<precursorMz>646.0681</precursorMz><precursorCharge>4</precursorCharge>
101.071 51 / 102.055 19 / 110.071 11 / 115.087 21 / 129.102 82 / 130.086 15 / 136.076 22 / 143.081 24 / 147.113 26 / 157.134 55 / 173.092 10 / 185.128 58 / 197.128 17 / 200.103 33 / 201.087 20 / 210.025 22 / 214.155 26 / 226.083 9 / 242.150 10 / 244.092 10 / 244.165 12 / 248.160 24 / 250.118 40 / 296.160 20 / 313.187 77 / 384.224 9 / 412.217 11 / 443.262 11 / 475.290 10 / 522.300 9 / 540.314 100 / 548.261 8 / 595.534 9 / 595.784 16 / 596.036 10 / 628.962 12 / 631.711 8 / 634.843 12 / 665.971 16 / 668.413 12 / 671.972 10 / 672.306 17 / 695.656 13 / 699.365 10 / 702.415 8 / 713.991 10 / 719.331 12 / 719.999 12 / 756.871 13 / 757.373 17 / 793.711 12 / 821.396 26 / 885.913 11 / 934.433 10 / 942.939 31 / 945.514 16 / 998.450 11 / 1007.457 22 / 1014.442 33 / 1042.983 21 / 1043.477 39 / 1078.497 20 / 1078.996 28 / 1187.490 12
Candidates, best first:
* LAQIAAENEEDEHSVNYKPPAQK (0.99)
Monoisotopic mass: 2580.2456 Da
Bonds covered: 16 of 22
Organism: Homo sapiens
Precursor neutral mass: 2580.243 Da
Peptide ends: one end was not made by the enzyme
Fragment annotation: 101.071 = Imm-Q; 102.055 = Imm-E; 110.071 = Imm-H; 115.087 = internal AA-CO; 129.102 = y1-H2O; 130.086 = y1-NH3; 136.076 = Imm-Y; 143.081 = internal AA; 147.113 = y1; 157.134 = a2; 173.092 = internal AE-CO; 185.128 = b2; 200.103 = internal AQ; 201.087 = internal AE; 214.155 = internal QI-CO; 226.083 = internal EN-H2O; 242.150 = internal QI; 244.092 = internal EN; 296.160 = b3-NH3; 313.187 = b3; 384.224 = internal AQIA; 443.262 = y4; 540.314 = y5; 628.962 = y16³⁺; 634.843 = y11²⁺; 668.413 = y6; 671.972 = y17³⁺; 672.306 = y17³⁺ M+1; 695.656 = y18³⁺; 699.365 = y12²⁺; 719.331 = y19³⁺; 756.871 = y13²⁺; 757.373 = y13²⁺ M+1; 821.396 = y14²⁺; 885.913 = y15²⁺; 934.433 = y16-NH3²⁺; 942.939 = y16²⁺; 945.514 = y8; 998.450 = y17-H2O²⁺; 1007.457 = y17²⁺; 1042.983 = y18²⁺; 1043.477 = y18²⁺ M+1; 1078.497 = y19²⁺; 1078.996 = y19²⁺ M+1

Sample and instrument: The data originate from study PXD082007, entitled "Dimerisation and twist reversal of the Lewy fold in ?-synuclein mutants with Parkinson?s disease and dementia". The sample under study is from Homo sapiens. Conditions of this sample: material: brain; extract: sarkosyl-insoluble fraction; clinical group: Parkinson's disease; method: label-free LC-MS/MS, Q Exactive Plus. The digest was prepared with trypsin. Ion dissociation was performed by HCD.